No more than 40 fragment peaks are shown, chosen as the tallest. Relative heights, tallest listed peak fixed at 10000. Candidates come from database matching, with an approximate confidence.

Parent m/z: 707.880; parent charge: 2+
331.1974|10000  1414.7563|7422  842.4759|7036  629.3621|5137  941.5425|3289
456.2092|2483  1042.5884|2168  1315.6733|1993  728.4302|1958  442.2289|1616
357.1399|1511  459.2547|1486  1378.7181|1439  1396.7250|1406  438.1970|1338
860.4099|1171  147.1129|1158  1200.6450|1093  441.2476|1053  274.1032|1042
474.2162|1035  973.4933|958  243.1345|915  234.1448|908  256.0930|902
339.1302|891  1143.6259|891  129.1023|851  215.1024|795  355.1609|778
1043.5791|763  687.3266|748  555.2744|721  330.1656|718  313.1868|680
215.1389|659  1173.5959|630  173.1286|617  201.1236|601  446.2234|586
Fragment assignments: 147.11 [y1 +K]; 234.14 [y2 +S]; 331.20 [y3 +P]; 459.25 [y4 +Q]; 629.36 [y6 +GI]; 728.43 [y7 +V]; 842.48 [y8 +N]; 941.54 [y9 +V]; 1042.59 [y10 +T]; 1143.63 [y11 +T]; 1200.65 [y12 +G]; 1315.67 [y13 +N[Deamidated]]; 215.10 [b2 +VN[Deamidated]]; 474.22 [b5 +GTT]; 687.33 [b7 +VN]; 129.10 [y1-H2O]; 313.19 [y3-H2O]; 441.25 [y4-H2O]; 442.23 [y4-NH3]; 355.16 [b4-H2O]; 456.21 [b5-H2O]; 555.27 [b6-H2O]; 446.22 [a5]; 1414.76 [parent]; 173.13 [internal TV-CO]; 201.12 [internal TV]; 256.09 [internal N[Deamidated]GT-H2O]; 274.10 [internal N[Deamidated]GT]
Ranked matches: {"VN[Deamidated]GTTVNVGIQPSK": "confident, 99%"}
Chemical formula: C60H103N17O22
Cleavages seen: 12 of 13
From protein: Large ribosomal subunit protein uL24z (RPL26A, P51414)
Protein positions: 89-102
Species: Arabidopsis thaliana
Order not fixed by the main ion series: G9-I10

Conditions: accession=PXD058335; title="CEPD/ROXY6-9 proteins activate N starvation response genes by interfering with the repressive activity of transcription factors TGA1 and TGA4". Organism of origin: Arabidopsis thaliana. Sample conditions: strain: Col-0; material: root; treatment: biotin 150 µM, 1 h; extract: streptavidin pull-down of biotinylated proteins. Digestion of the proteins employed trypsin. Acquired on Q Exactive HF. These are deconvoluted peaks, so an ion of higher charge, the precursor included, can appear at its 1+ m/z.